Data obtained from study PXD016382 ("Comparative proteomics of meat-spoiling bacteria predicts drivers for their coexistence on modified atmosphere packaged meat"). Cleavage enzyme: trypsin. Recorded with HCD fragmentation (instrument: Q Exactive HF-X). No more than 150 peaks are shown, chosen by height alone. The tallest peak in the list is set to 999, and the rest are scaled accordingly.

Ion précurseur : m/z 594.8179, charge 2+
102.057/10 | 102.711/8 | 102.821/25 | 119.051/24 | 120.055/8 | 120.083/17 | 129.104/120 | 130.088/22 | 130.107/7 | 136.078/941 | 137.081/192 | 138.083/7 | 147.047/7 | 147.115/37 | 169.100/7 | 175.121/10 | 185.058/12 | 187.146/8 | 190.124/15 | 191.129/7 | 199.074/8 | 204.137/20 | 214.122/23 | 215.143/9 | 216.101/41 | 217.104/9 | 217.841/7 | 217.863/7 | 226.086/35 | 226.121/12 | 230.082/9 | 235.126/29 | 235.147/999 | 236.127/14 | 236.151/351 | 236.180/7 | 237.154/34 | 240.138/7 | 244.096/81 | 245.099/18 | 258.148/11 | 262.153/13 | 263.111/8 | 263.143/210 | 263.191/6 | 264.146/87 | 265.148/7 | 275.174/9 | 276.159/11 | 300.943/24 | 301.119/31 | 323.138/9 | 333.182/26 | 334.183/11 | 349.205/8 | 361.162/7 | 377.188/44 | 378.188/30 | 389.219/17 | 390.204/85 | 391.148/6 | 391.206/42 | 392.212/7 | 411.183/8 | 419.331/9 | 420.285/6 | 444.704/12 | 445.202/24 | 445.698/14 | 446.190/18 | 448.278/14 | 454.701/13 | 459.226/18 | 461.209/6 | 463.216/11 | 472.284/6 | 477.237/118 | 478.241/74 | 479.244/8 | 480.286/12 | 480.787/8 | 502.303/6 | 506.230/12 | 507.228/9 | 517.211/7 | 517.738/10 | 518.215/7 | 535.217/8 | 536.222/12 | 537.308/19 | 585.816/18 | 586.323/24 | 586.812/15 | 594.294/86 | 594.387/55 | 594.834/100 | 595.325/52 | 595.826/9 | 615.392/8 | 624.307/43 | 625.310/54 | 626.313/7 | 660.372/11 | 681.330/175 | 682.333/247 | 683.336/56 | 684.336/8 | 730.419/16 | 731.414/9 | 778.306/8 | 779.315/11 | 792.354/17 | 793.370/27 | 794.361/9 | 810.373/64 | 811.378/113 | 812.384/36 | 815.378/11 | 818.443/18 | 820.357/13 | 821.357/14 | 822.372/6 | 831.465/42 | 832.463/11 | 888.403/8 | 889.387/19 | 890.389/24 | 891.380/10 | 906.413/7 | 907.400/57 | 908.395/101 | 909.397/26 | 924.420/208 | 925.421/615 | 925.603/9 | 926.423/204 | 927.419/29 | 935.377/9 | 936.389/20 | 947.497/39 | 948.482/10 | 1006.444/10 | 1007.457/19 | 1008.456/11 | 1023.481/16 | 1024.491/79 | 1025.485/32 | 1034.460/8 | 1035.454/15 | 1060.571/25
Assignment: DNKTDLINAGK, probability 0.90
Mods: none
Elemental formula: C49H85N15O19
Precursor mass error: +5.6 ppm
Explained intensity: 6%
Bonds covered: 10 of 10
Protein: Lipoprotein (metQ, A0A1D2LEG8)
Location: 96-106
Species: Brochothrix thermosphacta
Observed mass: 1187.621 Da
Residues the ladder does not order: none
Matched peaks: y1 = 147.115; y2 = 204.137; y3 = 275.174; y4 = 389.219; y5 = 502.303; y6 = 615.392; y7 = 730.419; y8 = 831.465; y9++ = 480.286; y10++ = 537.308; b2 = 230.082; b4 = 459.226; y1-H2O = 129.104; y1-NH3 = 130.088; y3-NH3 = 258.148; precursor-H2O++ = 585.816; y1-H2O isotope = 130.107; y9++ isotope = 480.787; precursor-H2O++ isotope = 586.323; y8 isotope = 832.463
Likely interfering peptide: YVNEGFSGGEK [z=2] - b2 = 263.143; y2 = 276.159; y3 = 333.182; b3 = 377.188; y4 = 390.204; y5 = 477.237; b4 = 506.230; y6 = 624.307; y7 = 681.330; y8 = 810.373; y9 = 924.420; y10 = 1023.481